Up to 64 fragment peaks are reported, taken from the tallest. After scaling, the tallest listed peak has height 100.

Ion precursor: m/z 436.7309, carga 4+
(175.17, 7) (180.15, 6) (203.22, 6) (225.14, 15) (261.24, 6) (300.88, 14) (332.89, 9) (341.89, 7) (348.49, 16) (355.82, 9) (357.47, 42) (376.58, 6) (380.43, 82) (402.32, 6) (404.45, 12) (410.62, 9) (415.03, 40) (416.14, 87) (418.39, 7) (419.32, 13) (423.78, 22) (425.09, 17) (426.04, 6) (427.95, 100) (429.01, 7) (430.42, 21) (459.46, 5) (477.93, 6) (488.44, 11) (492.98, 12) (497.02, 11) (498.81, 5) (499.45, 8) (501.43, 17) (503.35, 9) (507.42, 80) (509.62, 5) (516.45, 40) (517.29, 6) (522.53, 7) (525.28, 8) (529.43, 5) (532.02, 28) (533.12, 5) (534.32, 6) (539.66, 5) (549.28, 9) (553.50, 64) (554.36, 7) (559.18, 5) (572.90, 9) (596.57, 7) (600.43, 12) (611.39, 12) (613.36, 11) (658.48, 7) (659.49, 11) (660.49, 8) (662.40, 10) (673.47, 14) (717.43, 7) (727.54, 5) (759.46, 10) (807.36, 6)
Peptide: SHAEKESFDLPSLKR
Conf.: very strong
Molecular formula: C76H122N22O25; Calculated monoisotopic mass: 1742.8951 Da; Precursor mass error: -0.4 ppm; Explained intensity: 40%; Source protein: Protein farnesyltransferase subunit beta (A0A8W8HQC1); Taxon: Magallana gigas; Measured neutral mass: 1742.894 Da; Order not shown by the fragments: S1-H2, A3-E4, L13-K14
What each peak is:
175.17 y1
225.14 b2
300.88 y5²⁺
357.47 y6²⁺
415.03 y7²⁺
416.14 y3
425.09 b4
426.04 b4+i
488.44 y8²⁺
503.35 y4
507.42 y13³⁺ or b9-H2O²⁺
516.45 b9²⁺
532.02 y9²⁺
572.90 b10²⁺
596.57 y10²⁺
600.43 y5

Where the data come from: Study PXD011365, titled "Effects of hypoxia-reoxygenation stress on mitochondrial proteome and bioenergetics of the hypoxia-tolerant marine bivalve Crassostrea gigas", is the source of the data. The sample originates from Magallana gigas. Experimental condition: material: gill mitochondria; extract: phosphoprotein-enriched mitochondrial proteins. The digestion used trypsin. Fragments were measured at unit resolution, so match them within 0.5 m/z.